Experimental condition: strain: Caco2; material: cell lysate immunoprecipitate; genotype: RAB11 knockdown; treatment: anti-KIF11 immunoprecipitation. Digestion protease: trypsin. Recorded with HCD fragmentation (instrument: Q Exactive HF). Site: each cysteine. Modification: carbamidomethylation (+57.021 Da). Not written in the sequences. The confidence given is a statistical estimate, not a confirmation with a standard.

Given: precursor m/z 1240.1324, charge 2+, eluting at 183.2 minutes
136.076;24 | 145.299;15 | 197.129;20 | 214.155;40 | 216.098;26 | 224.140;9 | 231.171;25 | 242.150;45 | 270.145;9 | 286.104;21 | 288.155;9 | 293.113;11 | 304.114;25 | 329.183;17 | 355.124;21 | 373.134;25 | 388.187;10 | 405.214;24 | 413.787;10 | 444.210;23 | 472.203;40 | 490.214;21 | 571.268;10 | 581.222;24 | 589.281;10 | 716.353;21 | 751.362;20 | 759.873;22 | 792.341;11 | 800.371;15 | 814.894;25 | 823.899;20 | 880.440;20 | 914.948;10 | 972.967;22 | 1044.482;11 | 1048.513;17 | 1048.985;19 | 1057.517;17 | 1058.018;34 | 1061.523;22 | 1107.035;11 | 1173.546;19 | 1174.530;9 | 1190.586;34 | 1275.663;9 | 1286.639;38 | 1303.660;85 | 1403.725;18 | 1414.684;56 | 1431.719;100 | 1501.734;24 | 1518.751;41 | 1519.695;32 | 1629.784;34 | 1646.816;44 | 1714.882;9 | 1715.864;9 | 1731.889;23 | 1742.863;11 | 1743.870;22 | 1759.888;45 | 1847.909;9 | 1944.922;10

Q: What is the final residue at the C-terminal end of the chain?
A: L/I (leucine or isoleucine).

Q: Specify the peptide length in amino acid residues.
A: 21 amino acid residues.

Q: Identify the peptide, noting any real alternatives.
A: QLYEEEIRELQSQISDTSVVL
Probability: 0.99

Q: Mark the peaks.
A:
mz,ion
1431.719,b11
1303.660,b10
1414.684,b11-NH3
1759.888,b14
242.150,b2
1646.816,b13
1518.751,b12
214.155,a2
1286.639,b10-NH3
1190.586,b9
1629.784,b13-NH3
216.098,int(QS)
814.894,b13-H2O 2+
304.114,int(SDT)
231.171,y2
405.214,b3
1501.734,b12-NH3
136.076,Imm-Y
1731.889,a14
444.210,int(QISD)
759.873,b12 2+
1061.523,b8
972.967,b16-NH3 2+
1743.870,b14-NH3 isotope
286.104,int(SDT-H2O)
716.353,b11 2+
823.899,b13 2+
751.362,b12-NH3 2+
880.440,b14 2+
1173.546,b9-NH3
1403.725,a11
329.183,int(LQS)
293.113,int(YE)
792.341,b6
1044.482,b8-NH3
1742.863,b14-NH3
914.948,b15-H2O 2+
1944.922,b16-NH3
388.187,b3-NH3
288.155,int(TSV)
1275.663,a10
270.145,int(TSV-H2O)
224.140,b2-H2O

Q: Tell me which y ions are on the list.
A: y2.

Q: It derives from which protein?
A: Keratin, type II cytoskeletal 8 (KRT8, P05787), residues 226 to 246.